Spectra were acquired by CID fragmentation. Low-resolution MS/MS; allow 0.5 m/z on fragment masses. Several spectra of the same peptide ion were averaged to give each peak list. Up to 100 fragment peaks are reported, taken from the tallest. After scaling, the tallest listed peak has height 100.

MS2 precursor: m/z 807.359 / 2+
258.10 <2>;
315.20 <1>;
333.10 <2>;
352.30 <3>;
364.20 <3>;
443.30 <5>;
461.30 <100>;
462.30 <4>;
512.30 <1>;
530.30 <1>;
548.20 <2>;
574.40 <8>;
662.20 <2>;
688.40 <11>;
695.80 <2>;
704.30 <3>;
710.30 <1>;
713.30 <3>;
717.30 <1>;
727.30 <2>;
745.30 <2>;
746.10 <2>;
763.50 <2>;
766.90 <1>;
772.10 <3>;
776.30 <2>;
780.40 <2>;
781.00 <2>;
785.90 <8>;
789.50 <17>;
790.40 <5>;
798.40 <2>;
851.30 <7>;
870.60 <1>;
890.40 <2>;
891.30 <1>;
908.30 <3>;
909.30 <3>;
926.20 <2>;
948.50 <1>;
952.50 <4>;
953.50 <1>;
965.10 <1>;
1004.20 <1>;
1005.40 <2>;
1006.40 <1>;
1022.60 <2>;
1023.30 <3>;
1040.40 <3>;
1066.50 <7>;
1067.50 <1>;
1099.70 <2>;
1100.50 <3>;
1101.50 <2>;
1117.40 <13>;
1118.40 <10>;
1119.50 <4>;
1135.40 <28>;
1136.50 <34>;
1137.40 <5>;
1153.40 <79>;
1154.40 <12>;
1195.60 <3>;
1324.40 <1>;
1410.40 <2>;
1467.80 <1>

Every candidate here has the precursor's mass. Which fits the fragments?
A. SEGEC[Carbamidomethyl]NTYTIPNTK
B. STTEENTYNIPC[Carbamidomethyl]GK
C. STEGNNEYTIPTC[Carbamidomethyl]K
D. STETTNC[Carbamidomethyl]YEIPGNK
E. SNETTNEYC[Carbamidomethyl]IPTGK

B, STTEENTYNIPC[Carbamidomethyl]GK. Matched b and y ions by option: 2 for A, 18 for B, 3 for C, 5 for D and 5 for E.

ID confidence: 0.99
Fragment matches: y3 at 364.20, y4-H2O at 443.30, y4 at 461.30, y4 isotope at 462.30, y5 at 574.40, y6 at 688.40, y12++ at 713.30, b7 at 763.50, precursor-H2O++ at 798.40, y7 at 851.30, b8-H2O at 908.30, y8 at 952.50, y8 isotope at 953.50, b9-NH3 at 1023.30, b9 at 1040.40, y9 at 1066.50, y9 isotope at 1067.50, b10-H2O at 1135.40, b10-NH3 at 1136.50, b10-NH3 isotope at 1137.40, b10 at 1153.40, b10 isotope at 1154.40, y10 at 1195.60